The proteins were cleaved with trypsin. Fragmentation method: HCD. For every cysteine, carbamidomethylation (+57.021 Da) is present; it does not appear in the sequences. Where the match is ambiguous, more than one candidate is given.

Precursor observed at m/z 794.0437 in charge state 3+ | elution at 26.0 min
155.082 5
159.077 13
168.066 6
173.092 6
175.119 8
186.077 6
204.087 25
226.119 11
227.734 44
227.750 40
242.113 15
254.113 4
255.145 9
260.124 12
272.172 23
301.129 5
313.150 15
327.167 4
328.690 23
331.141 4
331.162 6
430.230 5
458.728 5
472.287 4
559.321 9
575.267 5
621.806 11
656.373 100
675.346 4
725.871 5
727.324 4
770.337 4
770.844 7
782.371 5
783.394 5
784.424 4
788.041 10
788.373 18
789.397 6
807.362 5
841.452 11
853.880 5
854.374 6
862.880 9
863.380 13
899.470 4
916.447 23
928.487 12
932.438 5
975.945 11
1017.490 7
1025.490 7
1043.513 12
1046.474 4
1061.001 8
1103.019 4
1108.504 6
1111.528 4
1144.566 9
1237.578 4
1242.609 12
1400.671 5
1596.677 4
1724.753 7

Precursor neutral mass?
In daltons, 2379.109, from (m/z − 1.00728) × 3.

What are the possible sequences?
SATAVSYHYQQTDSGQPSSIPR
Chance of being right: 99%
Alternative assignments: none in contention

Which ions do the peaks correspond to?
mz,ion
656.373,y6+
272.172,y2+
328.690,y6++
788.373,parent-NH3+++
242.113,b3-H2O+
313.150,b4-H2O+
159.077,b2+
863.380,b16++ isotope
928.487,y9+
1043.513,y10+
260.124,b3+
226.119,internal QP
975.945,y17++
841.452,y8+
788.041,parent-H2O+++
559.321,y5+
1144.566,y11+
862.880,b16++
255.145,y2-NH3+
1061.001,y19++
175.119,y1+
1724.753,b16+
1025.490,y18++
854.374,b16-NH3++
1108.504,b10+
331.162,b4+
173.092,internal AT
301.129,internal YH
430.230,b5+
853.880,b16-H2O++
932.438,y16++
1400.671,y13+
155.082,internal AT-H2O
782.371,y14++
472.287,y4+
784.424,y7+
1103.019,y20-NH3++
1111.528,y20++
1596.677,b15+
1046.474,b20-NH3++
770.337,b14++